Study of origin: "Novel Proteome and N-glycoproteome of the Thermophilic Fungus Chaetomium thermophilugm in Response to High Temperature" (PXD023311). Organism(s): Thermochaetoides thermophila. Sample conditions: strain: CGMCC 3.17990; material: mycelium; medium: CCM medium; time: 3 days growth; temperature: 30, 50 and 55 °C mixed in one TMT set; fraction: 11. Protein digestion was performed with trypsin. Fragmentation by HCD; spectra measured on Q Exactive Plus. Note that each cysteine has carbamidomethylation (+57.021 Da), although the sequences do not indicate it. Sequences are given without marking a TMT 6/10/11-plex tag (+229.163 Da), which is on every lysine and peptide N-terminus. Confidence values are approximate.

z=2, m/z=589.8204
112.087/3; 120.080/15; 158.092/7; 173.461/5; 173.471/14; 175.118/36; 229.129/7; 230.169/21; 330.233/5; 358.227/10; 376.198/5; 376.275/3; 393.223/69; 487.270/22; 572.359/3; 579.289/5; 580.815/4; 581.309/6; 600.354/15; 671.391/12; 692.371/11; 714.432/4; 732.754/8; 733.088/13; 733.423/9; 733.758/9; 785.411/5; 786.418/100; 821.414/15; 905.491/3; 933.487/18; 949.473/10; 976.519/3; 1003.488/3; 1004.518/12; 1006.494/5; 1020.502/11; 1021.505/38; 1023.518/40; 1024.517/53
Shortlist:
* QEIADFAR: 0.99
Mods: only the fixed ones
Monoisotopic mass: 1177.6294 Da
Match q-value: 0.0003
Protein's organism: Chaetomium thermophilum
Precursor neutral mass: 1177.626 Da
Order not fixed by the main ion series: none
Peaks accounted for: 175.118 -> y1; 393.223 -> y3; 579.289 -> y5; 692.371 -> y6; 821.414 -> y7; 358.227 -> b1; 487.270 -> b2; 600.354 -> b3; 671.391 -> b4; 786.418 -> b5; 933.487 -> b6; 1004.518 -> b7; 158.092 -> y1-NH3; 229.129 -> y2-NH3; 376.198 -> y3-NH3; 330.233 -> a1; 572.359 -> a3; 905.491 -> a6; 580.815 -> precursor-H2O++; 581.309 -> precursor-NH3++; 112.087 -> R-NH3 immonium; 120.080 -> F immonium; 230.169 -> whole tag